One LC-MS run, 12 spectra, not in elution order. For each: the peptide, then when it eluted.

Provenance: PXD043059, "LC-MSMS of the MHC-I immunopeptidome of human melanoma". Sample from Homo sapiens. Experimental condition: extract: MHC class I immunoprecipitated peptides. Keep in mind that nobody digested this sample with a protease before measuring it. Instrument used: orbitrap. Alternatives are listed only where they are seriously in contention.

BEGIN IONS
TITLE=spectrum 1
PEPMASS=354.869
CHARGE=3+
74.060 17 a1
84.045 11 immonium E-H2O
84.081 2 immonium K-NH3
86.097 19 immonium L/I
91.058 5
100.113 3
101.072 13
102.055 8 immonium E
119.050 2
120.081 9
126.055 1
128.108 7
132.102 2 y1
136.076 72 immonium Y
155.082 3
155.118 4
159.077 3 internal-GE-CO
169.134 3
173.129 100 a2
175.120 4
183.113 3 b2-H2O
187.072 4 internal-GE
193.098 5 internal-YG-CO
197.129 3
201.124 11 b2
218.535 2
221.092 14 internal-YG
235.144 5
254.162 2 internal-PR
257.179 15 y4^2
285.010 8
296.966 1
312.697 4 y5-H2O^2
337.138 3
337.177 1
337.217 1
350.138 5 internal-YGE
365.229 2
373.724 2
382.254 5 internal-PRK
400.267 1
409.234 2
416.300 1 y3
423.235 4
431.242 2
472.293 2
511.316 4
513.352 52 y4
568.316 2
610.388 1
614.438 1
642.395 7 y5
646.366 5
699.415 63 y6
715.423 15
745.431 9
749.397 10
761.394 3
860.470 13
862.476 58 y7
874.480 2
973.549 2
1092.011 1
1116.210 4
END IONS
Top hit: TVYGEPRKL
ID confidence: 99%
Elution time: 35.8 minutes

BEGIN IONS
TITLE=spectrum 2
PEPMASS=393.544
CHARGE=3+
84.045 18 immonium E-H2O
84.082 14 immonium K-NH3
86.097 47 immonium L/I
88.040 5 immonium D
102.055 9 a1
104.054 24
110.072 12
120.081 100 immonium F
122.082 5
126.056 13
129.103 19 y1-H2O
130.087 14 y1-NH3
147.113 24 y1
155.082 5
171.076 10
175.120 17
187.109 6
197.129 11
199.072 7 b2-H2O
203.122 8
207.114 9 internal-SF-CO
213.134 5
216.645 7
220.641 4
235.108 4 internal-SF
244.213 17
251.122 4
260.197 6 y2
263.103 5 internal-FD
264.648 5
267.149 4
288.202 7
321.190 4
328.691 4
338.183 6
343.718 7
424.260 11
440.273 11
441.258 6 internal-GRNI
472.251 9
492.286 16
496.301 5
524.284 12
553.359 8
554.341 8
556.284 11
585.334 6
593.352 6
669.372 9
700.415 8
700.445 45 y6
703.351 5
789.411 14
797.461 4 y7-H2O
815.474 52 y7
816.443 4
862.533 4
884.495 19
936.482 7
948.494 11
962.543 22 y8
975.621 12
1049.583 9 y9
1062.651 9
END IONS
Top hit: ESFDGRNILK
ID confidence: 90%
Alternative assignments: EAMFFIHKR (5%)
More than one sequence is compatible with the scan.
Another precursor seems to contribute: DSIRLPAHLR, charge 3, m/z 393.23; its peaks: y1 at 175.120, y2 at 288.202, b4 at 472.251, y4 at 496.301, b5 at 585.334, y5 at 593.352, y7 at 862.533, y8 at 975.621, y9 at 1062.651
Elution time: 48.8 minutes

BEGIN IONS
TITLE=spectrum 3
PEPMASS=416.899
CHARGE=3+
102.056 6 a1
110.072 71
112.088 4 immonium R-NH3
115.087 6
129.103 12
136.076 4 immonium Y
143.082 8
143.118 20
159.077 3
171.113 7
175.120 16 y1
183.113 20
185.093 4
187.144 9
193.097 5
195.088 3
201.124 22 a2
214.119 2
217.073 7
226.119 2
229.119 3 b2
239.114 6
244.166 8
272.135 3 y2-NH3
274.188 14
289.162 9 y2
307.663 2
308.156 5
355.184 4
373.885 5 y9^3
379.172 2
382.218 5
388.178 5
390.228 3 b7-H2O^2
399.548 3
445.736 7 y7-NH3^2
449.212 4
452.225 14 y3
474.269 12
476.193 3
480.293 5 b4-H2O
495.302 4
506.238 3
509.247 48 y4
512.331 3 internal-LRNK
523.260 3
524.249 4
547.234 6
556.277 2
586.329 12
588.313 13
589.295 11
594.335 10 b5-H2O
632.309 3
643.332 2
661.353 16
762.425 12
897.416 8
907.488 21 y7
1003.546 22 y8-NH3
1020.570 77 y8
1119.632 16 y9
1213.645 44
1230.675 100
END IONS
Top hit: EVLRNKGYNR
ID confidence: 99%
Elution time: 18.5 minutes

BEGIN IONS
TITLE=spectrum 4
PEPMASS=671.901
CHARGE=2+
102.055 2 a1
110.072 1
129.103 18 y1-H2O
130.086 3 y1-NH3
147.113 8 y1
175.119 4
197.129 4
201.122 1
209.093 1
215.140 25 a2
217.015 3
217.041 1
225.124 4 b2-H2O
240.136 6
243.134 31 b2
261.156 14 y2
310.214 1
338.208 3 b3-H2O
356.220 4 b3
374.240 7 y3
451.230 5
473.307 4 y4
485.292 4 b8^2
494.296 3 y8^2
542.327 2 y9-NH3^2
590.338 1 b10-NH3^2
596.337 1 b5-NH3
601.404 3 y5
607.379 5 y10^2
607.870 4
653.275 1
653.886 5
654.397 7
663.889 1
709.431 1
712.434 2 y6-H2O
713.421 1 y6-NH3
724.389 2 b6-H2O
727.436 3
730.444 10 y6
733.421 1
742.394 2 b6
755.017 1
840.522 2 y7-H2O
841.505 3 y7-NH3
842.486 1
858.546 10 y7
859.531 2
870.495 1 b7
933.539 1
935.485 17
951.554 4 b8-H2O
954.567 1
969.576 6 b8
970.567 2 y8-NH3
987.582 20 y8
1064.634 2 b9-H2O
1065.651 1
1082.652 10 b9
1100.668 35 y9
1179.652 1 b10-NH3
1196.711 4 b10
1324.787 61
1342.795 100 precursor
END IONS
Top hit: ELIEKEKVLNK
ID confidence: 99%
Elution time: 36.7 minutes

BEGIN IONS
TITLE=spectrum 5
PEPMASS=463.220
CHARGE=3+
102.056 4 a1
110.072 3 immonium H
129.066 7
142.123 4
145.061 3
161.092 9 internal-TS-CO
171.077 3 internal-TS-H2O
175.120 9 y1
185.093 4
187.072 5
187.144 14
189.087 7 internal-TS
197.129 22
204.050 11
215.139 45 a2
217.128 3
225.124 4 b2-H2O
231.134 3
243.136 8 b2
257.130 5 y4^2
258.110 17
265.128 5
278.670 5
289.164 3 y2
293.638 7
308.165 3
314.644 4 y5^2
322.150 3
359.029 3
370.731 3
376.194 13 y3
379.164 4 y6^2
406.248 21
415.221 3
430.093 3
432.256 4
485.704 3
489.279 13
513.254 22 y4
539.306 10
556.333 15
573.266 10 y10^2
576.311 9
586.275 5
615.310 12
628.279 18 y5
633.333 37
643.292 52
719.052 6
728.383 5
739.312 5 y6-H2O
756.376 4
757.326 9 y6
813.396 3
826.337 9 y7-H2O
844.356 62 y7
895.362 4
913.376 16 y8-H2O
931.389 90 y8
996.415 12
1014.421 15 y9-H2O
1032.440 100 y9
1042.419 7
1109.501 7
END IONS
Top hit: EIITSSEDHSNR
ID confidence: 99%
Elution time: 25.0 minutes

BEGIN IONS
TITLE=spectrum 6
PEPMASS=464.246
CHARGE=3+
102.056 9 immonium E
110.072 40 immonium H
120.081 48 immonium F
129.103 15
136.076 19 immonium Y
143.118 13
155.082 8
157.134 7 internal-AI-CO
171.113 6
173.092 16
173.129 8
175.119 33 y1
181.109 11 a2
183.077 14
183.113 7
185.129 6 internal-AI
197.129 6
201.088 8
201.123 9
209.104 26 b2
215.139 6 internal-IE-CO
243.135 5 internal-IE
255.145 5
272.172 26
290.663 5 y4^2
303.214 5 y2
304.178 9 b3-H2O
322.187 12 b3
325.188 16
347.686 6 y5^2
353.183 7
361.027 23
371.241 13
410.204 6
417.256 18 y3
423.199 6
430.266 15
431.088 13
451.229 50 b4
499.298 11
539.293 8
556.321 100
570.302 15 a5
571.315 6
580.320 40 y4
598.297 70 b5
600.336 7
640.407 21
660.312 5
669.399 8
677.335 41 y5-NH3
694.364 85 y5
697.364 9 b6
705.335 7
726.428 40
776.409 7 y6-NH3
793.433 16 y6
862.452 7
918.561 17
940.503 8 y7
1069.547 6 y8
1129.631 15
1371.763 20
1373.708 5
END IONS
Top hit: HAIEFVNYNKR
ID confidence: 99%
Elution time: 41.1 minutes

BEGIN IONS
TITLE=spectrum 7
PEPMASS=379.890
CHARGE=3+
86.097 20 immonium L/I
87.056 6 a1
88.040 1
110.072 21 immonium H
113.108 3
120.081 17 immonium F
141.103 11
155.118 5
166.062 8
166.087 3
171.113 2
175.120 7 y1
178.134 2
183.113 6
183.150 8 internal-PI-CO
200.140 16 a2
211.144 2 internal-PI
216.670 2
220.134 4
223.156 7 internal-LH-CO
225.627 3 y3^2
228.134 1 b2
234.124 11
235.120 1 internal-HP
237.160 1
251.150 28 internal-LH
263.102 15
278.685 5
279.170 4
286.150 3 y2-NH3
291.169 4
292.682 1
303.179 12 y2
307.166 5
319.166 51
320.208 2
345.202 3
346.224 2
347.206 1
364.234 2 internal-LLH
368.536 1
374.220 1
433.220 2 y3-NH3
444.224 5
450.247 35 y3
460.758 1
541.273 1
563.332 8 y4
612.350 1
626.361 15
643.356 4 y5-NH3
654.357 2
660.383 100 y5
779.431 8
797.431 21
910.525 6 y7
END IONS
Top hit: NLLHPIFQR
ID confidence: 99%
Elution time: 61.4 minutes

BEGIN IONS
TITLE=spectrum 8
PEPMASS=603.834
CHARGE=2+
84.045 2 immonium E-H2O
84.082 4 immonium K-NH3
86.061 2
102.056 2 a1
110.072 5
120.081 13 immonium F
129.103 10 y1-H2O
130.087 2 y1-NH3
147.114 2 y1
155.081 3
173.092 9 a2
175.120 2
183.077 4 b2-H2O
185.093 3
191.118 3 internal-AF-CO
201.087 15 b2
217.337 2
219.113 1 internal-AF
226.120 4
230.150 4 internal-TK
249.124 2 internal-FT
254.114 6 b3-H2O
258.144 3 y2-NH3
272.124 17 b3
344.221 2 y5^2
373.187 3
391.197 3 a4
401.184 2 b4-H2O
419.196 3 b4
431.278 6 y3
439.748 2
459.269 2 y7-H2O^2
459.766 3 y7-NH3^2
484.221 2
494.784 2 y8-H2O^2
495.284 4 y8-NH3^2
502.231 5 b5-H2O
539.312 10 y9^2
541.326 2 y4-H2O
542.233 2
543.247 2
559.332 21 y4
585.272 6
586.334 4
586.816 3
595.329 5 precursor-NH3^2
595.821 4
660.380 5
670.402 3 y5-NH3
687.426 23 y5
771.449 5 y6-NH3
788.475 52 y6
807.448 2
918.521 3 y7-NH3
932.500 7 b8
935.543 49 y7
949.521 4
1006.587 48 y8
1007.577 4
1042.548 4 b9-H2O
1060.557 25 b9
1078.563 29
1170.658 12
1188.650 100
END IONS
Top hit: EAAFTKQRQK
ID confidence: 99%
Elution time: 14.4 minutes

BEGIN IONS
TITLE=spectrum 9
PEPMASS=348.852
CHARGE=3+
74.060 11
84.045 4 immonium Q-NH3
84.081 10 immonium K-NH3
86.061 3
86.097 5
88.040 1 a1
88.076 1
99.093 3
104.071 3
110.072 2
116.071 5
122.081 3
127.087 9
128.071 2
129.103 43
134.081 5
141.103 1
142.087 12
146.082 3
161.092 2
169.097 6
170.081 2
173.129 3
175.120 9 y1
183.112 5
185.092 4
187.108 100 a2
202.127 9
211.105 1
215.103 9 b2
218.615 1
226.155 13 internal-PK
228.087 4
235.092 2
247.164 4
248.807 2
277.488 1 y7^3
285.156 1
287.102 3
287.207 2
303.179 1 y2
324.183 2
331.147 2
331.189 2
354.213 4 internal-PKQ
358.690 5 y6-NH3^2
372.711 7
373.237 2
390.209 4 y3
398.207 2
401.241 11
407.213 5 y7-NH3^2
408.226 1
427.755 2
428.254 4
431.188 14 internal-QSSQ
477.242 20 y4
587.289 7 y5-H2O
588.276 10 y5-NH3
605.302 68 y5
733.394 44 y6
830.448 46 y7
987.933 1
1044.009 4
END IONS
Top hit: DVPKQSSQR
ID confidence: 99%
Elution time: 13.5 minutes

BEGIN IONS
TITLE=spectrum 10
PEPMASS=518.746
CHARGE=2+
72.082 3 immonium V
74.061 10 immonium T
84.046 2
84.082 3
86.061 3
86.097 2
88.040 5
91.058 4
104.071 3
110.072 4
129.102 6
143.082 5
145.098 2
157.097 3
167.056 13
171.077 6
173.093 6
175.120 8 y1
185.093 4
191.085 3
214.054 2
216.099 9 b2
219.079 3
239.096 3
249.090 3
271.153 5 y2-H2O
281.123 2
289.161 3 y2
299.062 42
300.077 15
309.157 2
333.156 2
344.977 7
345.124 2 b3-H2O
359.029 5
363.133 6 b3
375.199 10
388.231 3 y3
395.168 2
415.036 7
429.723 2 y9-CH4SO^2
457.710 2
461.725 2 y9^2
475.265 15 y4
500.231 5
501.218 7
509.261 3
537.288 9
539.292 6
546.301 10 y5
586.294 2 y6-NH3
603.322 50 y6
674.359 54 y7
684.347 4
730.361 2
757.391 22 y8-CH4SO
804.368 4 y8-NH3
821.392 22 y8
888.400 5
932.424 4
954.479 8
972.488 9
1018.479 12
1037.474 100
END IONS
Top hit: NTM(+15.99)AGASVNR
ID confidence: 99%
Elution time: 16.9 minutes

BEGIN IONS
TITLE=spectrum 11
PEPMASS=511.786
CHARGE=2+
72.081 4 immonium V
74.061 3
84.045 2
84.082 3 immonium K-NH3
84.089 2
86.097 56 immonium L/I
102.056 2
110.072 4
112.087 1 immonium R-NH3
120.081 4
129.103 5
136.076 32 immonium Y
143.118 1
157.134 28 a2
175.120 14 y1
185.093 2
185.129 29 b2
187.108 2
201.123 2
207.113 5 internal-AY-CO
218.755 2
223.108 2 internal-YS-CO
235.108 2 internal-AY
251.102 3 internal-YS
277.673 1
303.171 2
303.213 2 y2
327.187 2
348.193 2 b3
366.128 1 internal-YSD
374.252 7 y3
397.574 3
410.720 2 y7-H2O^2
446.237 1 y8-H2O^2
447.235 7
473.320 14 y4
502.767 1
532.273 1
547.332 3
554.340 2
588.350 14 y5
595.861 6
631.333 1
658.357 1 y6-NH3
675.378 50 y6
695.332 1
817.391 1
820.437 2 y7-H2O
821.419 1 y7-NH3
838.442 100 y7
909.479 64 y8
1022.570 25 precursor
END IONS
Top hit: IAYSDVAKR
ID confidence: 99%
Elution time: 33.1 minutes

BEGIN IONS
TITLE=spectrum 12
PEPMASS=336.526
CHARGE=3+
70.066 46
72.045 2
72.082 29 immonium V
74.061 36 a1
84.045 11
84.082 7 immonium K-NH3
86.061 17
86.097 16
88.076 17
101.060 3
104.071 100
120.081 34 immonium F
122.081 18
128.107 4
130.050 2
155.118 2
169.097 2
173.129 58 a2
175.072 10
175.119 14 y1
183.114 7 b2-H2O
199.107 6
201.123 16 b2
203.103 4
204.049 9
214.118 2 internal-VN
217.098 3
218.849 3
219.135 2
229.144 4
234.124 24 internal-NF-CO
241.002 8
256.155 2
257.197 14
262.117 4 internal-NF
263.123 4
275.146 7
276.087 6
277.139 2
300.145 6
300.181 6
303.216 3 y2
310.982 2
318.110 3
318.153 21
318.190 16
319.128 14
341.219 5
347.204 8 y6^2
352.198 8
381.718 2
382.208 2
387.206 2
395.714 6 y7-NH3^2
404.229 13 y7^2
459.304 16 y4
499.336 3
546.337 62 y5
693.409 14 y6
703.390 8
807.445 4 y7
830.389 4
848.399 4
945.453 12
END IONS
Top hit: TVNFSGVKR
ID confidence: 99%
Elution time: 34.5 minutes